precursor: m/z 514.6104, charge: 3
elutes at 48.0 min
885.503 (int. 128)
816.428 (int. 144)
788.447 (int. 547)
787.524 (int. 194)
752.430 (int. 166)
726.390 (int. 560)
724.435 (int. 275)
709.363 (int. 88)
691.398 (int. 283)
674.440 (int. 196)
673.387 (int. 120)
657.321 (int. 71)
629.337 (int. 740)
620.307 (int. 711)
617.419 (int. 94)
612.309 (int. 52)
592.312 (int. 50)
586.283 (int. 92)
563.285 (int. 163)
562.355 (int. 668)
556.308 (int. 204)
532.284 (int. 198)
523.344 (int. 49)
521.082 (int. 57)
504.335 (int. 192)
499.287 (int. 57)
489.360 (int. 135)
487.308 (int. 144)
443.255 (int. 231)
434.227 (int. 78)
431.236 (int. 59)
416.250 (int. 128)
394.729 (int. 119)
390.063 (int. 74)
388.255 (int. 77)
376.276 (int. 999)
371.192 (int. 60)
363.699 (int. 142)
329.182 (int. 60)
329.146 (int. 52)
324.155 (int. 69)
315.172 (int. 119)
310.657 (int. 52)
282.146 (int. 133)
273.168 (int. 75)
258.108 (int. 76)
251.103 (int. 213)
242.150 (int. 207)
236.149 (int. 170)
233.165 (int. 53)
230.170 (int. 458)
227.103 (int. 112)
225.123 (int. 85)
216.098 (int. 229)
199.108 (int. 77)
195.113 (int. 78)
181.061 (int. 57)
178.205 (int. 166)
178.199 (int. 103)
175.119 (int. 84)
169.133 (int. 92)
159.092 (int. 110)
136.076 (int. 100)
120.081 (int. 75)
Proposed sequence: [TMT6plex]-WM[Oxidation]GPVPPTANAR
Estimated probability: 99%
PTMs: a TMT 6/10/11-plex tag on the N-terminus and oxidation on M2
Theoretical neutral mass: 1540.8023 Da
Error: +4.6 ppm
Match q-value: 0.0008
Protein: Glutathione S-transferase kappa 1 (Gstk1, Q9DCM2)
Location: 214-225
Annotation:
y1: 175.12
y4: 431.24
y5: 532.28
y6: 629.34
y6²⁺: 315.17
y7: 726.39
y7²⁺: 363.70
b1: 416.25
b2: 563.29
b3: 620.31
b5: 816.43
y6-NH3: 612.31
y7-NH3: 709.36
b2-CH4SO: 499.29
b3-CH4SO: 556.31
b5-CH4SO: 752.43
a1: 388.26
a3: 592.31
imm. W: 159.09
whole tag: 230.17

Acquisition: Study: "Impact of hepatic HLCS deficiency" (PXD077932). This sample is of Mus musculus origin. The sample: run type: fraction series; material: liver; genotype: Hlcs floxed; time: 24 h fasted; tmt mix: eGFP-injected control and iCre-injected Hlcs liver knockout; fraction: 4. Proteins were cut into peptides with trypsin. Instrument: Orbitrap Fusion Lumos (fragmentation by HCD).